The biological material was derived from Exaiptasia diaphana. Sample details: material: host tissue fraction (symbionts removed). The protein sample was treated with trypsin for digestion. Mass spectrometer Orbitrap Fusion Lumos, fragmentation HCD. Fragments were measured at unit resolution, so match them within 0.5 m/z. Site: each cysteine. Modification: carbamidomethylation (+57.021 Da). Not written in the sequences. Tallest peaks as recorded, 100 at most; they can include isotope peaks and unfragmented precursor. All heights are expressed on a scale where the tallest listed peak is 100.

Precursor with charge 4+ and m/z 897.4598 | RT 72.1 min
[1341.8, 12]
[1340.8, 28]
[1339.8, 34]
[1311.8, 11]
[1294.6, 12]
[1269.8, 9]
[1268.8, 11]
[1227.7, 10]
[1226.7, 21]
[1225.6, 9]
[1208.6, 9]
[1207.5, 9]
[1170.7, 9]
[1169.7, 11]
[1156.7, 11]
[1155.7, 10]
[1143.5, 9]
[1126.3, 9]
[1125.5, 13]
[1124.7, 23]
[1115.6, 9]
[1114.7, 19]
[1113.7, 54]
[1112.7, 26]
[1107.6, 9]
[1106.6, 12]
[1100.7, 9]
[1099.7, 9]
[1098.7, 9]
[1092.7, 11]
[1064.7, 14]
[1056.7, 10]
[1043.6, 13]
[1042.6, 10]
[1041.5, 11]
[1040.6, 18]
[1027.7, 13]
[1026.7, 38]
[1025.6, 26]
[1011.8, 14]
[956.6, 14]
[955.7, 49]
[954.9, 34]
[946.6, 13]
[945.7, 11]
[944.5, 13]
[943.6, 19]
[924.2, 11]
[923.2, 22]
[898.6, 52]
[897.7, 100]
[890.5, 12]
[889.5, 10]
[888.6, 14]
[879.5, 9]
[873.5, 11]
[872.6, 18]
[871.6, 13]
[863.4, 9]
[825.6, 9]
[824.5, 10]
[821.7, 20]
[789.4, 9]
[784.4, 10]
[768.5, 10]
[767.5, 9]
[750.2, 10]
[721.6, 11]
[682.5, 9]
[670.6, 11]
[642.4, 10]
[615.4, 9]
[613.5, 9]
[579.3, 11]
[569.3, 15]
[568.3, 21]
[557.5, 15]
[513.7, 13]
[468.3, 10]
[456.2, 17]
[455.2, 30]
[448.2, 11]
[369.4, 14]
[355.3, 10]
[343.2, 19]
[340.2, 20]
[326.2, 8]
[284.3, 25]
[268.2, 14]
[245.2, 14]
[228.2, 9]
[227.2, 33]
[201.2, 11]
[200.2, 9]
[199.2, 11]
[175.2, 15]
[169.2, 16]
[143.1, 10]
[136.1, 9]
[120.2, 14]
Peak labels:
y1 175.2
y4 448.2
y6 642.4
y7 789.4
y8 890.5
y10 1106.6
y11 1207.5
y12 1294.6
y18++ 954.9
y21++ 1124.7
y21+++ 750.2
y29+++ 1040.6
b3 284.3
b5 468.3
b8 824.5
b11 1155.7
b12 1268.8
b13 1339.8
b13++ 670.6
b17++ 888.6
a2 143.1
y19++ or y28+++ 1011.8
F immonium 120.2
y10 iso1 1107.6
y11 iso1 1208.6
b12 iso1 1269.8
b13 iso1 1340.8
Suggested sequence: LGLLASIRPSFLAPELPAVAEFSTSETM(+15.99)GHSADR (confidence 0.99)
Modifications: oxidation on M28 | Molecular formula: C158H252N42O51S | Precursor error: -1.0 ppm | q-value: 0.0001 | Source protein: acetyl-CoA C-acyltransferase (A0A913Y547) | Protein positions: 197-230 | Measured neutral mass: 3585.810 Da | Residues whose order the peaks leave open: L1-L3, L4-A5, S6-R8, P9-F11, P14-L16, A18-F22, S25-E26, G29-H30, S31-D33